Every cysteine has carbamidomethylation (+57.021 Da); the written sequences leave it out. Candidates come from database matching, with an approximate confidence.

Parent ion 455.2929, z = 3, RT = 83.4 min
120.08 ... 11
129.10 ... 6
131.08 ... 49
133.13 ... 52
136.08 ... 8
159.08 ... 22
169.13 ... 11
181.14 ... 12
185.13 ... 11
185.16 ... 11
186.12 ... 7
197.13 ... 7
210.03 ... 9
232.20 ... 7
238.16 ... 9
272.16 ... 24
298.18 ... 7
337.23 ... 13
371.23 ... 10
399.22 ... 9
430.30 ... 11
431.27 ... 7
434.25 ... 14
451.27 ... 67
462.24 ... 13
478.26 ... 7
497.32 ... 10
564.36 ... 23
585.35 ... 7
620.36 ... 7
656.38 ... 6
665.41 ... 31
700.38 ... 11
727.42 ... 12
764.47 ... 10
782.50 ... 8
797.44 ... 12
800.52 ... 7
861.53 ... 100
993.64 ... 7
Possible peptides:
- SALVK[Label:2H(4)]PVTINVGR[Label:13C(6)] - 99%
Modified residues: a SILAC label on K5 and a heavy SILAC label on R13
Calculated mass: 1362.8592 Da
Precursor mass error: -1.7 ppm
Explained intensity: 72%
Cleavages seen: 11 of 12
From protein: Probable ATP-dependent RNA helicase DDX41 (DDX41, Q9UJV9)
Protein positions: 388-400
Protein's organism: Homo sapiens
Order not fixed by the main ion series: S1-A2
Peak identities: 181.14 y1; 238.16 y2; 337.23 y3; 451.27 y4; 564.36 y5; 665.41 y6; 764.47 y7; 861.53 y8; 431.27 y8++; 993.64 y9; 497.32 y9++; 159.08 b2; 272.16 b3; 371.23 b4; 800.52 b8; 434.25 y4-NH3; 782.50 b8-H2O; 131.08 a2; 169.13 int. PV-CO; 185.13 int. AL; 197.13 int. PV; 232.20 int. VK[Label:2H(4)]; 298.18 int. PVT; 430.30 int. K[Label:2H(4)]PVT

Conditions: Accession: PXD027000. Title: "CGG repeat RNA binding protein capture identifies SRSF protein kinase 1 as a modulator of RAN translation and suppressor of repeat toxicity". Sample source (organism): Homo sapiens. Protein cleavage by trypsin. Fragmentation was carried out by HCD, with Orbitrap Fusion as the instrument.